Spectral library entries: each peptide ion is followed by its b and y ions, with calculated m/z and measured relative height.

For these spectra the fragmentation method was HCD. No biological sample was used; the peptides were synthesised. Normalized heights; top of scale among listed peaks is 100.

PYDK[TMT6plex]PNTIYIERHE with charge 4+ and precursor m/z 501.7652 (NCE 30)
148.060  6 <y1>
261.123  9 <b2>
285.119  4 <y2>
285.635  3 <y4++>
342.177  11 <y5++>
367.208  61 <b4++>
376.150  16 <b3>
415.734  4 <b5++>
423.709  19 <y6++>
424.551  6 <y10+++>
441.220  13 <y3>
472.756  31 <b6++>
480.251  4 <y7++>
523.279  53 <b7++>
530.775  4 <y8++>
543.637  4 <y11+++>
570.263  34 <y4>
573.980  6 <b12+++>
579.821  13 <b8++>
581.979  11 <y12+++>
587.796  6 <y9++>
636.323  57 <y10++>
661.353  4 <b9++>
683.347  43 <y5>
733.408  24 <b4>
846.410  100 <y6>
959.495  11 <y7>
1060.542  9 <y8>

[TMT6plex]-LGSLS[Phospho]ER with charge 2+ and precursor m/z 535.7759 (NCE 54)
175.119  100 <y1>
304.162  10 <y2>
343.254  24 <b1>
400.276  40 <b2>
487.308  41 <b3>
600.392  3 <b4>

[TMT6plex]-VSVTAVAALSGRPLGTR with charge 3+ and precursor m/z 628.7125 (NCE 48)
175.119  100 <y1>
272.166  29 <y5++>
276.167  7 <y2>
329.239  63 <b1>
333.188  17 <y3>
350.217  4 <y6++>
378.727  4 <y7++>
416.271  76 <b2>
422.243  6 <y8++>
446.272  7 <y4>
478.785  2 <y9++>
514.304  4 <y10++>
515.339  50 <b3>
543.325  55 <y5>
549.823  3 <y11++>
616.387  70 <b4>
634.875  3 <y13++>
671.406  1 <b12++>
685.399  3 <y14++>
687.424  98 <b5>
699.426  1 <y6>
734.933  2 <y15++>
756.448  3 <y7>
778.449  5 <y16++>
786.492  27 <b6>
843.480  2 <y8>
857.529  15 <b7>
928.567  5 <b8>
956.564  2 <y9>
1027.601  2 <y10>
1098.638  3 <y11>
1197.706  1 <y12>
1268.743  2 <y13>
1369.791  1 <y14>

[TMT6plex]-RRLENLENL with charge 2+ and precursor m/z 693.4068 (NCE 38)
132.102  5 <y1>
246.145  18 <y2>
375.187  4 <y3>
386.271  12 <b1>
392.753  52 <b4++>
449.775  41 <b5++>
506.317  20 <b6++>
542.372  6 <b2>
570.838  100 <b7++>
627.859  49 <b8++>
784.499  4 <b4>
898.542  3 <b5>
1000.542  9 <y8>
1140.669  3 <b7>

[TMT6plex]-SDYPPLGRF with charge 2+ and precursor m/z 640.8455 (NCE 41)
166.086  3 <y1>
317.202  9 <b1>
322.187  3 <y2>
379.209  3 <y3>
432.229  95 <b2>
492.293  1 <y4>
558.306  3 <b8++>
589.346  7 <y5>
595.292  100 <b3>
686.398  23 <y6>
692.345  10 <b4>
789.398  2 <b5>
849.462  47 <y7>
902.482  4 <b6>
959.504  4 <b7>
964.489  2 <y8>

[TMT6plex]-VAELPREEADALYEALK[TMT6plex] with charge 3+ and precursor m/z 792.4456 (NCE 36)
329.239  17 <b1>
376.276  39 <y1>
400.276  7 <b2>
448.282  7 <b6++>
489.360  22 <y2>
512.803  4 <b7++>
529.318  23 <b3>
560.397  35 <y3>
577.324  12 <b8++>
612.843  4 <b9++>
642.402  31 <b4>
670.356  100 <b10++>
689.440  26 <y4>
705.875  17 <b11++>
762.417  24 <b12++>
843.949  14 <b13++>
852.503  27 <y5>
867.467  7 <y13++>
908.470  30 <b14++>
924.009  16 <y14++>
943.989  21 <b15++>
965.587  10 <y6>
988.531  4 <y15++>
1000.531  8 <b16++>
1024.049  23 <y16++>
1036.624  44 <y7>
1151.651  5 <y8>
1153.641  2 <b8>
1222.688  6 <y9>
1224.679  2 <b9>
1339.706  8 <b10>
1351.731  2 <y10>
1410.743  3 <b11>
1480.773  3 <y11>
1523.827  4 <b12>
1686.890  2 <b13>
1815.933  3 <b14>
1886.970  2 <b15>